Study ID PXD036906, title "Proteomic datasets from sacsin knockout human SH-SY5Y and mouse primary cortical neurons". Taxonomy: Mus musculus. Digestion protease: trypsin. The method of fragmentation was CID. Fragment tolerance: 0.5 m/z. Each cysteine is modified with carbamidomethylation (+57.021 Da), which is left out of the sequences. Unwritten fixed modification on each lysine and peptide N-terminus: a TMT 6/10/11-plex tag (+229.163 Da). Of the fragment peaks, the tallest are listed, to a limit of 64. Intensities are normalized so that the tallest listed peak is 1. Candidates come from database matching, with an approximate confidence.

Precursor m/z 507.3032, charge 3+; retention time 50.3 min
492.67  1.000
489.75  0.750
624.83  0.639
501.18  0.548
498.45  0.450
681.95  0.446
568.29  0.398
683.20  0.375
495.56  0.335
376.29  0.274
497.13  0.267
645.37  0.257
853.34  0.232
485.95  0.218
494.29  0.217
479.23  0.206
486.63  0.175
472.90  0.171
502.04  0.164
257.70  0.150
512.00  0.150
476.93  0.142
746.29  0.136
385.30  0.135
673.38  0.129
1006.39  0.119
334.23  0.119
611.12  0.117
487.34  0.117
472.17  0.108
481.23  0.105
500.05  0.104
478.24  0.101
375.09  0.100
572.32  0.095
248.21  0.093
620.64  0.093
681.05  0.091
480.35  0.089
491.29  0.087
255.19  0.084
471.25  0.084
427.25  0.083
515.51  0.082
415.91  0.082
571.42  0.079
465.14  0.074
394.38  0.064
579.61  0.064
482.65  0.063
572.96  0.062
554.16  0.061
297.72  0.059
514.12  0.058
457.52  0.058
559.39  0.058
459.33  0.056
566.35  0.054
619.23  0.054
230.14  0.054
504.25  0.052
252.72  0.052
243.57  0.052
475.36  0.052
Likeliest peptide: QRPYTFLLPR (prob. 99%)
Theoretical neutral mass: 1518.8874 Da
Precursor mass error: +0.3 ppm
Share of listed intensity explained: 30%
Precursor neutral mass: 1518.888 Da
Residues the ladder does not order: Q1-R2, P3-T5
Peaks accounted for: y3 385.30; y4 498.45; y5 645.37; y8 1006.39; b2(2+) 257.70; b6(2+) 512.00; b7(2+) 568.29; b8(2+) 624.83; b9(2+) 673.38; y2-17 255.19; y4-17 481.23; y9-18(2+) 572.96; b7-18(2+) 559.39; precursor-18(3+) 501.18